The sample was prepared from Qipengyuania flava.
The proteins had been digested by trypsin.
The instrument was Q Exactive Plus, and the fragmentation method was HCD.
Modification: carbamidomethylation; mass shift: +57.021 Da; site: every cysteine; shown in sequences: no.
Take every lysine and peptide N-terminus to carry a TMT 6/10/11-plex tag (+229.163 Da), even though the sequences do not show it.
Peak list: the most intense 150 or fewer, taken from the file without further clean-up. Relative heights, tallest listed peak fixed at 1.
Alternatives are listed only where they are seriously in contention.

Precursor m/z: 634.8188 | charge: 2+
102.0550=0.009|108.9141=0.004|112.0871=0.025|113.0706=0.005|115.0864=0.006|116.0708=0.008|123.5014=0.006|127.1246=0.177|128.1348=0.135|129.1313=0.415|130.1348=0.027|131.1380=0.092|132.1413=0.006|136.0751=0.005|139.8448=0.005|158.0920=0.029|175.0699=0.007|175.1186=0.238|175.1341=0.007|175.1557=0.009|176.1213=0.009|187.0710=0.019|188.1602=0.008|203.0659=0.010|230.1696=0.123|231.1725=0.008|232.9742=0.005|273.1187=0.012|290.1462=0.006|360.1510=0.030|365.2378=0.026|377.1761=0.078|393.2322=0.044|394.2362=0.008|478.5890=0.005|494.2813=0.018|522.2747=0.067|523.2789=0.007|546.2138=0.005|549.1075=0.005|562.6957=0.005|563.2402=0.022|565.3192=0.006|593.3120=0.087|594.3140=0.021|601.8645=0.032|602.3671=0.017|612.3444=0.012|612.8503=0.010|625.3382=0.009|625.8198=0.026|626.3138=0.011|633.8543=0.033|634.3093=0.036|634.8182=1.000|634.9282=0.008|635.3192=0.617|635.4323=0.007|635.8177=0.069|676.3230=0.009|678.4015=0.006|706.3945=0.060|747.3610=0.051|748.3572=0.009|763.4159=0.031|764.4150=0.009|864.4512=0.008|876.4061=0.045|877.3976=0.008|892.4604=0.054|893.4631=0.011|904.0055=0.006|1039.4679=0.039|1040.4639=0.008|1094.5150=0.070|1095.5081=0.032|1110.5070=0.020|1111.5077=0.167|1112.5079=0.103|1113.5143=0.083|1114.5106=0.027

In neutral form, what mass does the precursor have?
Take the m/z, subtract 1.00728, multiply what remains by 2, and you get 1267.623 Da.

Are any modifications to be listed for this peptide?
The answer is no.

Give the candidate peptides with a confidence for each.
YEAIGESDR
Confidence in the match: 99%
Other contenders: n/a

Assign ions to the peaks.
y1 175.1186 | y2 290.1462 | y3 377.1761 | y5 563.2402 | y6 676.3230 | y7 747.3610 | y8 876.4061 | b1 393.2322 | b2 522.2747 | b3 593.3120 | b4 706.3945 | b5 763.4159 | b6 892.4604 | b8 1094.5150 | y1-NH3 158.0920 | y2-NH3 273.1187 | y3-NH3 360.1510 | y5-NH3 546.2138 | a1 365.2378 | a2 494.2813 | a3 565.3192 | a4 678.4015 | prec++ 634.8182 | int. SD-CO 175.0699 | int. GE 187.0710 | int. SD 203.0659 | immonium E 102.0550 | immonium R-NH3 112.0871 | immonium Y 136.0751 | cleaved tag 230.1696 | reporter ion 127.1246 | reporter ion 128.1348 | reporter ion 129.1313 | reporter ion 130.1348 | reporter ion 131.1380 | reporter ion isotope 132.1413 | y1 isotope 176.1213 | cleaved tag isotope 231.1725 | b1 isotope 394.2362 | b2 isotope 523.2789 | b3 isotope 594.3140 | prec++ isotope 635.3192 | prec++ 2nd isotope 635.8177 | b5 isotope 764.4150 | b6 isotope 893.4631

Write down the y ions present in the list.
y1, y2, y3, y5, y6, y7 and y8.